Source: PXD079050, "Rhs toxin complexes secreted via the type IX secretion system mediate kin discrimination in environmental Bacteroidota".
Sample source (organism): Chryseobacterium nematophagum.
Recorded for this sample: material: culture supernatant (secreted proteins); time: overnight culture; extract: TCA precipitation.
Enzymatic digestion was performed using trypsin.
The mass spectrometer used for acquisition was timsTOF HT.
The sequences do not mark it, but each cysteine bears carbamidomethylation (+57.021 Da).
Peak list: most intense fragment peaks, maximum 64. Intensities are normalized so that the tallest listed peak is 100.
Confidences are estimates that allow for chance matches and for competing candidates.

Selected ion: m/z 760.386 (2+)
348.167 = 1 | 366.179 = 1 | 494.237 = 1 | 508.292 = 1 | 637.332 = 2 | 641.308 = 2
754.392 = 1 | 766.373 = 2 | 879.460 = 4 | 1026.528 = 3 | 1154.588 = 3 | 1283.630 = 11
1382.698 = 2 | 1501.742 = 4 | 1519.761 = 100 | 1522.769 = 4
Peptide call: HVEQFIEEGYLR
Estimated confidence: 50%
Next best: HVEQFLEEGYLR (prob. 50%)
Ions assigned (top candidate):
348.167,b3-H2O
366.179,b3
494.237,b4
508.292,y4
637.332,y5
641.308,b5
754.392,b6
766.373,y6
879.460,y7
1026.528,y8
1154.588,y9
1283.630,y10
1382.698,y11
1519.761,parent